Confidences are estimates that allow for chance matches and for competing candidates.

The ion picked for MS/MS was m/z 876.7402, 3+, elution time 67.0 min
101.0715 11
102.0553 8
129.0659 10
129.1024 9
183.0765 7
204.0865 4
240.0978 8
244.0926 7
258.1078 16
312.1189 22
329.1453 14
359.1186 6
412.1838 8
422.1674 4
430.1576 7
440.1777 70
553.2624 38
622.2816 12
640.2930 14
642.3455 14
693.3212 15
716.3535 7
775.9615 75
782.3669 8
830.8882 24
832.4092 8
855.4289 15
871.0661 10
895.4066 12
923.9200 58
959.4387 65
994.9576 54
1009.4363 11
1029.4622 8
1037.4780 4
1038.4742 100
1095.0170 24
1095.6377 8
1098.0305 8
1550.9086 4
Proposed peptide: (-17.03)-QAEQLSAAGEGGDAGRMDTEEARPAK
Confidence: 0.90
Also possible: -
PTMs: cyclisation to pyroglutamate on the N-terminus
Chemical formula: C105H170N34O43S
Calculated mass: 2627.1882 Da
Mass error: +4.0 ppm
Matched intensity: 80%
Bond coverage: 10 of 25
Protein match: RNA-binding protein PNO1 (PNO1, Q9NRX1)
Organism: Homo sapiens
Precursor neutral mass: 2627.199 Da
Residues whose order the peaks leave open: Q1-A2, G11-D13, A14-K26
Peak annotations: [(101.07, "Q immonium"), (102.06, "E immonium"), (129.07, "internal AG"), (129.10, "y1-H2O"), (183.08, "b2"), (240.10, "internal EQ-H2O"), (244.09, "internal GEG"), (258.11, "internal EQ"), (312.12, "b3"), (329.15, "internal AEQ"), (359.12, "internal EGGD"), (412.18, "a4"), (422.17, "b4-H2O"), (440.18, "b4"), (553.26, "b5"), (622.28, "b6-H2O"), (640.29, "b6"), (693.32, "b7-H2O"), (716.35, "y13^2"), (782.37, "b8"), (830.89, "y16^2"), (871.07, "p-NH3^3"), (895.41, "y17^2"), (923.92, "y18^2"), (959.44, "y19^2"), (994.96, "y20^2"), (1029.46, "y21-H2O^2"), (1038.47, "y21^2"), (1095.02, "y22^2")]

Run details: Sampled organism(s): Homo sapiens. The proteins had been digested by trypsin. Frag. method: HCD.